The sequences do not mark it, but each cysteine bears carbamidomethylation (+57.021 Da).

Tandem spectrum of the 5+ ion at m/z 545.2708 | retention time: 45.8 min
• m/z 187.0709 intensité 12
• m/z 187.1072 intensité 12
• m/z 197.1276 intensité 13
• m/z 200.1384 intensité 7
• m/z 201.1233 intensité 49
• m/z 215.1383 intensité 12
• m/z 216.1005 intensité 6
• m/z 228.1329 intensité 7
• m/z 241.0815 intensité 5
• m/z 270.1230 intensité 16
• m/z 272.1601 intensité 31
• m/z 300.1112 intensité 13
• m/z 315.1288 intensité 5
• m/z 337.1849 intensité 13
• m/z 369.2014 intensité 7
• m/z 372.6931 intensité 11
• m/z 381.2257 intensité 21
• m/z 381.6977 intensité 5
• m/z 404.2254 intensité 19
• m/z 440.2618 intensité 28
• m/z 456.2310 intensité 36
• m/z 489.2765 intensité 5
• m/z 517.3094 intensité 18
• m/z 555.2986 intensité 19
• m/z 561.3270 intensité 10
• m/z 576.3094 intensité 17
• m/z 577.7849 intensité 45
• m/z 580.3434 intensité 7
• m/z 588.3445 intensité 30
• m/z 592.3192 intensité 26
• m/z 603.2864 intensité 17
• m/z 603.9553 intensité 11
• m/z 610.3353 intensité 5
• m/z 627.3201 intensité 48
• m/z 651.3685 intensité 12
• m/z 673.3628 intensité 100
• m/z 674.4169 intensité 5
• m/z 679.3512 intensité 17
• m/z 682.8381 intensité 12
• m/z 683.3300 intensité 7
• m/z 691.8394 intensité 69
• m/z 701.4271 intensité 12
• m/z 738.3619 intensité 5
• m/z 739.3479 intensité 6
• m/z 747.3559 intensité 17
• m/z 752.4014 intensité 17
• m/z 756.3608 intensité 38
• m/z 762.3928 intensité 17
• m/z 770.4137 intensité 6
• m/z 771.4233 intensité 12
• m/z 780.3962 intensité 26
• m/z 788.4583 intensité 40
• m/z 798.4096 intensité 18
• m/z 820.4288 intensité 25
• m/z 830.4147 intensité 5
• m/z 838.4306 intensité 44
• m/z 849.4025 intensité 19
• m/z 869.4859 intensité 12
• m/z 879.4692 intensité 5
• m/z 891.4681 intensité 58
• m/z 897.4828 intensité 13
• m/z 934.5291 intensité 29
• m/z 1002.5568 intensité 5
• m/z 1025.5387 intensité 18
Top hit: EIRPNSTVQWEEVCRPWVSGHR (0.99)
Theoretical neutral mass: 2721.3194 Da | Protein match: Coagulation factor XIII A chain (F13A1, P00488) | Organism: Homo sapiens | Observed mass: 2721.318 Da | Residues whose order the peaks leave open: E1-N5, S6-T7, C14-R15, P16-W17, G20-R22
Fragment ions:
• m/z 187.0709 intensité 12 <?>
• m/z 187.1072 intensité 12 <?>
• m/z 197.1276 intensité 13 <?>
• m/z 200.1384 intensité 7 <internal VQ-28>
• m/z 201.1233 intensité 49 <internal TV>
• m/z 215.1383 intensité 12 <a(2)>
• m/z 216.1005 intensité 6 <?>
• m/z 228.1329 intensité 7 <internal VQ>
• m/z 241.0815 intensité 5 <?>
• m/z 270.1230 intensité 16 <?>
• m/z 272.1601 intensité 31 <?>
• m/z 300.1112 intensité 13 <?>
• m/z 315.1288 intensité 5 <?>
• m/z 337.1849 intensité 13 <?>
• m/z 369.2014 intensité 7 <y(3)>
• m/z 372.6931 intensité 11 <?>
• m/z 381.2257 intensité 21 <b(3)-18>
• m/z 381.6977 intensité 5 <?>
• m/z 404.2254 intensité 19 <?>
• m/z 440.2618 intensité 28 <?>
• m/z 456.2310 intensité 36 <y(4)>
• m/z 489.2765 intensité 5 <?>
• m/z 517.3094 intensité 18 <?>
• m/z 555.2986 intensité 19 <y(5)>
• m/z 561.3270 intensité 10 <?>
• m/z 576.3094 intensité 17 <?>
• m/z 577.7849 intensité 45 <y(9)(2+)>
• m/z 580.3434 intensité 7 <?>
• m/z 588.3445 intensité 30 <?>
• m/z 592.3192 intensité 26 <b(5)-18>
• m/z 603.2864 intensité 17 <?>
• m/z 603.9553 intensité 11 <?>
• m/z 610.3353 intensité 5 <b(5)>
• m/z 627.3201 intensité 48 <y(10)(2+)>
• m/z 651.3685 intensité 12 <?>
• m/z 673.3628 intensité 100 <?>
• m/z 674.4169 intensité 5 <?>
• m/z 679.3512 intensité 17 <b(6)-18>
• m/z 682.8381 intensité 12 <y(11)-18(2+)>
• m/z 683.3300 intensité 7 <y(11)-17(2+)>
• m/z 691.8394 intensité 69 <y(11)(2+)>
• m/z 701.4271 intensité 12 <?>
• m/z 738.3619 intensité 5 <?>
• m/z 739.3479 intensité 6 <?>
• m/z 747.3559 intensité 17 <y(12)-18(2+)>
• m/z 752.4014 intensité 17 <?>
• m/z 756.3608 intensité 38 <y(12)(2+)>
• m/z 762.3928 intensité 17 <?>
• m/z 770.4137 intensité 6 <a(7)>
• m/z 771.4233 intensité 12 <?>
• m/z 780.3962 intensité 26 <b(7)-18>
• m/z 788.4583 intensité 40 <?>
• m/z 798.4096 intensité 18 <b(7)>
• m/z 820.4288 intensité 25 <y(7)-18>
• m/z 830.4147 intensité 5 <?>
• m/z 838.4306 intensité 44 <y(7)>
• m/z 849.4025 intensité 19 <y(13)(2+)>
• m/z 869.4859 intensité 12 <a(8)>
• m/z 879.4692 intensité 5 <b(8)-18>
• m/z 891.4681 intensité 58 <?>
• m/z 897.4828 intensité 13 <b(8)>
• m/z 934.5291 intensité 29 <?>
• m/z 1002.5568 intensité 5 <?>
• m/z 1025.5387 intensité 18 <b(9)>
Likely co-fragmented peptide: SVEDAQDVSLALTQR, 3+, precursor 544.61. Ions: b(2) 187.1072, y(3) 404.2254, y(4) 517.3094, y(5) 588.3445, y(6) 701.4271, y(7) 788.4583, y(9) 1002.5568

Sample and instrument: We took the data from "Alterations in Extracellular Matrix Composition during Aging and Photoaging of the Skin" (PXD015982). Organism: Homo sapiens. Recorded for this sample: material: skin, inner arm (sun-protected); extract: cellular fraction (NaCl/CHAPS). The protease here was trypsin. For these measurements the instrument was LTQ Orbitrap Velos.